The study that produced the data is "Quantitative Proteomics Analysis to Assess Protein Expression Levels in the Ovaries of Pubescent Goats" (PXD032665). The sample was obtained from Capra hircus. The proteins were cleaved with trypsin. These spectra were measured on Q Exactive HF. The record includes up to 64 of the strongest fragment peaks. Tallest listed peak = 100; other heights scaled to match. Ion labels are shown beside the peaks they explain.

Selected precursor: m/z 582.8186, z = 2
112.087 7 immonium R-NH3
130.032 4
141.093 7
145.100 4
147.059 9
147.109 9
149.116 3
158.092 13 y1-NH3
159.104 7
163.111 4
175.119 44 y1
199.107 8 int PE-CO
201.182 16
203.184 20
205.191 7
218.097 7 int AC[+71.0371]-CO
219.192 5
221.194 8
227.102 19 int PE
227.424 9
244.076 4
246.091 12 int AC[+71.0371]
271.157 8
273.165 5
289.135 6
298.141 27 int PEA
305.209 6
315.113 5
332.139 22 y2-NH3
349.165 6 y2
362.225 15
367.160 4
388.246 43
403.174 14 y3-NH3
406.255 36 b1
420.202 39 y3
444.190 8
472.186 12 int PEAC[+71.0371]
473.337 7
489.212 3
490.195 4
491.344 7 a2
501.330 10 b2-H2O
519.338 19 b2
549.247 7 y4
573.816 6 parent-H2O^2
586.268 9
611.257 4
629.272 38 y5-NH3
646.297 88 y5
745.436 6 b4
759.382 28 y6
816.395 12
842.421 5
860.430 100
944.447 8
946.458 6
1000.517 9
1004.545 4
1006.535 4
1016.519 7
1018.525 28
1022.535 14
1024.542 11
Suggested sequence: [+304.2054]-TIPEAC[+71.0371]R
Certainty: high, 90%
Also possible: -
Modified residues: an iTRAQ 8-plex tag on the N-terminus and propionamide on C6 | Calculated monoisotopic mass: 1163.6275 Da | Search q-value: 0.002 | Protein: Fibulin-5 (FBLN5, A0A8C2PBW8) | Organism: Capra hircus | Observed mass: 1163.623 Da | Order taken from the database: none